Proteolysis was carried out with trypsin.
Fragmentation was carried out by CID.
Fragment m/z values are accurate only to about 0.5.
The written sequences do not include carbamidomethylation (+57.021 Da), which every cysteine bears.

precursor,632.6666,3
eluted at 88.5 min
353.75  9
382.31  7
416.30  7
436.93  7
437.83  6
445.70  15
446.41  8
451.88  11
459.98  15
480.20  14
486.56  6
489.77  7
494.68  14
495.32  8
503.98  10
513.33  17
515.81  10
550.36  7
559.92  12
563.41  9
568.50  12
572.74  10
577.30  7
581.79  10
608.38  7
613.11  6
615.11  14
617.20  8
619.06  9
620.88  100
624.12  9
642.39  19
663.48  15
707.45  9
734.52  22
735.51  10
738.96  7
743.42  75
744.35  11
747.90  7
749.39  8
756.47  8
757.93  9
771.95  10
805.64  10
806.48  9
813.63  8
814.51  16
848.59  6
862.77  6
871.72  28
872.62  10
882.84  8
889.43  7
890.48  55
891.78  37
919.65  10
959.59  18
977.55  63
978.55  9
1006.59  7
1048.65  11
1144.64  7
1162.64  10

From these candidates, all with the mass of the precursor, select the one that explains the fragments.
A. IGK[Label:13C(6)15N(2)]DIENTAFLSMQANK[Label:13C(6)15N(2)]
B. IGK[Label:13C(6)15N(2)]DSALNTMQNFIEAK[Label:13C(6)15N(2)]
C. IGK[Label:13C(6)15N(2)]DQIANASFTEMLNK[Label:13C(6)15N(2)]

C fits best. Count the b and y ions that match: 5 for A, 4 for B and 24 for C.

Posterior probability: 99%
Fragment annotation: 382.31: y3, 503.98: b10^2, 513.33: y4, 550.36: b5, 568.50: b11-H2O^2, 577.30: b11^2, 581.79: y10^2, 608.38: y11-H2O^2, 619.06: b12-H2O^2, 642.39: y5, 663.48: b6, 734.52: b7, 735.51: b7 13C, 743.42: y6, 744.35: y6 13C, 757.93: b14^2, 805.64: b15-H2O^2, 814.51: b15^2, 848.59: b8, 871.72: b16^2, 890.48: y7, 891.78: y16^2, 919.65: b9, 977.55: y8, 978.55: y8 13C, 1006.59: b10, 1048.65: y9, 1144.64: y10-H2O, 1162.64: y10